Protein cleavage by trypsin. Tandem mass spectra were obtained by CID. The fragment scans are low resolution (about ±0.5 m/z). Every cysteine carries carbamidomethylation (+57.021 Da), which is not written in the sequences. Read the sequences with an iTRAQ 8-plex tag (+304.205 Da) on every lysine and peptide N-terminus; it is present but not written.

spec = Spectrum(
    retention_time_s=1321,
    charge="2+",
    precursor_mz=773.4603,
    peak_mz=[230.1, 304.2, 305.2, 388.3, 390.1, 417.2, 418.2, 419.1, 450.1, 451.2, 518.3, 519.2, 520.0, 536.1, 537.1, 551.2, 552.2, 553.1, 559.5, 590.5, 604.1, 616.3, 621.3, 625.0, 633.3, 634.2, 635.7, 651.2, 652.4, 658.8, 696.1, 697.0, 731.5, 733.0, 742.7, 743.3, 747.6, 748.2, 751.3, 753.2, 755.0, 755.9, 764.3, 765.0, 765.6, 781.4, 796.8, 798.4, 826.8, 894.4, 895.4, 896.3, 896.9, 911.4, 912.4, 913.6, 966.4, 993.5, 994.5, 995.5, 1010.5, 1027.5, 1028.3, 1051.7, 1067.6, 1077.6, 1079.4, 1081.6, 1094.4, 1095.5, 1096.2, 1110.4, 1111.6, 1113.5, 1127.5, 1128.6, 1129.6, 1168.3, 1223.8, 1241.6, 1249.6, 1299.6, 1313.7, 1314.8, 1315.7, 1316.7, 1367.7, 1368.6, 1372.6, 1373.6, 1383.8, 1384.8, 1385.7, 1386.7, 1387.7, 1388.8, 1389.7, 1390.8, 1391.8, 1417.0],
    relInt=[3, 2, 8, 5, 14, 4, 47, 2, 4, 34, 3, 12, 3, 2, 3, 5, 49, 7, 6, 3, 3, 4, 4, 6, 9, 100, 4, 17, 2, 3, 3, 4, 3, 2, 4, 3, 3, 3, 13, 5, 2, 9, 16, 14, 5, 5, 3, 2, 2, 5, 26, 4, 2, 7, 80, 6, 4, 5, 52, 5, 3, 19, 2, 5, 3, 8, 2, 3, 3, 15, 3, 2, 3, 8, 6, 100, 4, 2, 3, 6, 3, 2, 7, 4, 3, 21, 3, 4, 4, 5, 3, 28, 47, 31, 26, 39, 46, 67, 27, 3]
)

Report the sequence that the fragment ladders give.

A neutral mass of 1544.906 Da follows from the precursor at m/z 773.4603 with charge 2+.

Series: y; read from: C-terminus; start: water plus a proton (19.018):
y1 451.2: +432.2 = K(+304.21)
y2 552.2: +101.0 = T
y3 651.2: +99.0 = V
y5 912.4: +261.2 = a gap (could be C(+57.02) + T, or F + N, or M(+15.99) + N, in either order)
y6 1027.5: +115.1 = D
y7 1128.6: +101.1 = T
Step from the last y ion to MH+: 417.3 = L/I with the terminal +304.21

We read the b series from the N-terminus, starting from a proton (1.007):
b1 418.2: +417.2 = L/I with the terminal +304.21
b2 519.2: +101.0 = T
b3 634.2: +115.0 = D
b4 781.4: +147.2 = F
b5 895.4: +114.0 = N
b6 994.5: +99.1 = V
b7 1095.5: +101.0 = T
Spacing between the final b ion and MH+ minus water: 432.4 = K(+304.21)

The spectrum matches ITDFNVTK, whose calculated mass is 1544.902 Da. The steps do not tell L from I, so the letters chosen there are not shown by the ladders.

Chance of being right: 99%
Peaks accounted for:
634.2	b3
1128.6	y7
912.4	y5
994.5	b6
552.2	y2
418.2	b1
451.2	y1
895.4	b5
1027.5	y6
651.2	y3
764.3	precursor-H2O++
1095.5	b7
390.1	a1
519.2	b2
633.3	y3-H2O
553.1	y2 isotope
913.6	y5 isotope
995.5	b6 isotope
781.4	b4
894.4	y5-H2O
896.3	b5 isotope
966.4	a6
616.3	b3-H2O
1129.6	y7 isotope
1111.6	y7-NH3
1010.5	y6-NH3
520.0	b2 isotope
652.4	y3 isotope
1028.3	y6 isotope
1110.4	y7-H2O
419.1	b1 isotope